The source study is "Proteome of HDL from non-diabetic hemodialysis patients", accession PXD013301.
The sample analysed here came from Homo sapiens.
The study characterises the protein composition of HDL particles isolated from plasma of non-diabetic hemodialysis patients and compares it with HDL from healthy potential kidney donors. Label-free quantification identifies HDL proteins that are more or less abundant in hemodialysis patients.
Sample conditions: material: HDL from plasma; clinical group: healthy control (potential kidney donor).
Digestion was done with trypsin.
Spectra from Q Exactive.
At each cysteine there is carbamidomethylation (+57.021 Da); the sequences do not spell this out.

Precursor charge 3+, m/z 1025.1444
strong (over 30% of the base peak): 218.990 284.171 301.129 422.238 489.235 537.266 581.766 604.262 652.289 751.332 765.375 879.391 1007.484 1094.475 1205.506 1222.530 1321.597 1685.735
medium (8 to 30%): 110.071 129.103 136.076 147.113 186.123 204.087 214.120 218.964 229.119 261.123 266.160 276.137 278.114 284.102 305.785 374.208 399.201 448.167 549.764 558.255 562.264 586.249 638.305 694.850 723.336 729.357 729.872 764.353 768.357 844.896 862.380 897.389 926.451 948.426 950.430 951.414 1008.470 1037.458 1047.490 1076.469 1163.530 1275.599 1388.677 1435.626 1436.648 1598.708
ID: YHM[Oxidation]KADSVVDLLSYNVQGSGETTYDHK
Confidence: 99%
Mods: oxidation on M3; Matched intensity: 56%; Backbone bonds with an ion: 19 of 26; From protein: Apolipoprotein B-100 (APOB, P04114); Location: 1389-1415; Taxon: Homo sapiens; Residues whose order the peaks leave open: Y1-H2, K4-V8, G20-E21
Fragment ions:
301.129	b2
1094.475	y10
284.171	y2
1205.506	y11-NH3
652.289	y12-H2O²⁺
1222.530	y11
581.766	b10²⁺
1321.597	y12
1685.735	y15
950.430	y8
136.076	imm. Y
1435.626	y13
399.201	y3
638.305	b11²⁺
558.255	b4-H2O
948.426	b8
1047.490	b9
448.167	b3
764.353	y6
110.071	imm. H
147.113	y1
229.119	internal-DL
926.451	b16²⁺
266.160	y2-H2O
1037.458	y9
129.103	y1-H2O
276.137	internal-M[Oxidation]K
1388.677	b12
1076.469	y10-H2O
186.123	internal-NV-CO
1598.708	y14
729.357	b13-H2O²⁺
278.114	internal-YN
214.120	internal-NV
694.850	b12²⁺
562.264	y4
1275.599	b11